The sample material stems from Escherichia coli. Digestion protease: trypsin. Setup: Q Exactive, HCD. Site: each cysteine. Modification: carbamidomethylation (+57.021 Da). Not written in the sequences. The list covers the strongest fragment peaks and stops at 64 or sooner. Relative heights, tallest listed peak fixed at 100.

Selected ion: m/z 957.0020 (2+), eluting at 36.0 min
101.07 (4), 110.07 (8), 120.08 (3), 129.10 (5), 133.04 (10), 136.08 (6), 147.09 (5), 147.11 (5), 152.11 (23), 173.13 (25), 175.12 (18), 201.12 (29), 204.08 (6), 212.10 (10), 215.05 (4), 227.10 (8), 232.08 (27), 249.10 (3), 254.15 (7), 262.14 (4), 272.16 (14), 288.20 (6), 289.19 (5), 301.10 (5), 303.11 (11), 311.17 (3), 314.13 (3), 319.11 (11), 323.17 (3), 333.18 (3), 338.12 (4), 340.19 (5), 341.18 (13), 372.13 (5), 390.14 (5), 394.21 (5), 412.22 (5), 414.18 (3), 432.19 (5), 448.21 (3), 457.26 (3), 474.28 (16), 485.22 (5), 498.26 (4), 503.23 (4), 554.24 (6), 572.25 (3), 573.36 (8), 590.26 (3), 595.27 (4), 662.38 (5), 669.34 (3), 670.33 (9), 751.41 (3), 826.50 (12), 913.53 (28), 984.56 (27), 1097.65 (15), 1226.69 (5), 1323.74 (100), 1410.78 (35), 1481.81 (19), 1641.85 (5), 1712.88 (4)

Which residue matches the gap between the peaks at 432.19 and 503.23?
Measured gap 71.04 versus residue mass 71.04: a match to alanine (A).

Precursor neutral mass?
The expression (m/z − 1.00728) × 2 evaluates to 1911.989 Da.

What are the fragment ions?
175.12 = y1 +R, 288.20 = y2 +I, 474.28 = y3 +W, 573.36 = y4 +V, 826.50 = y6 +GK[Crotonyl], 913.53 = y7 +S, 984.56 = y8 +A, 1097.65 = y9 +L, 1226.69 = y10 +E, 1323.74 = y11 +P, 662.38 = y11^2, 1410.78 = y12 +S, 1481.81 = y13 +A, 1641.85 = y14 +C, 1712.88 = y15 +A, 201.12 = b2 +TV, 272.16 = b3 +A, 432.19 = b4 +C, 503.23 = b5 +A, 590.26 = b6 +S, 457.26 = y3-NH3, 254.15 = b3-H2O, 485.22 = b5-H2O, 572.25 = b6-H2O, 173.13 = a2, 204.08 = int AC-CO, 227.10 = int PE, 232.08 = int AC, 301.10 = int CAS-H2O, 303.11 = int ACA, 314.13 = int SPE, 319.11 = int CAS, 323.17 = int SGK[Crotonyl]-H2O, 340.19 = int PEL, 341.18 = int SGK[Crotonyl], 390.14 = int ACAS, 412.22 = int ASGK[Crotonyl], 498.26 = int PELAS, 133.04 = imm C(cam)

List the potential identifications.
TVACASPELASGK[Crotonyl]VWIR 90%

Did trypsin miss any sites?
Missed sites: 0.

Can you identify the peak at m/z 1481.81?
You are looking at y13 at m/z 1481.81, which corresponds to the last 13 residues (ASPELASGKVWIR), charge 1+.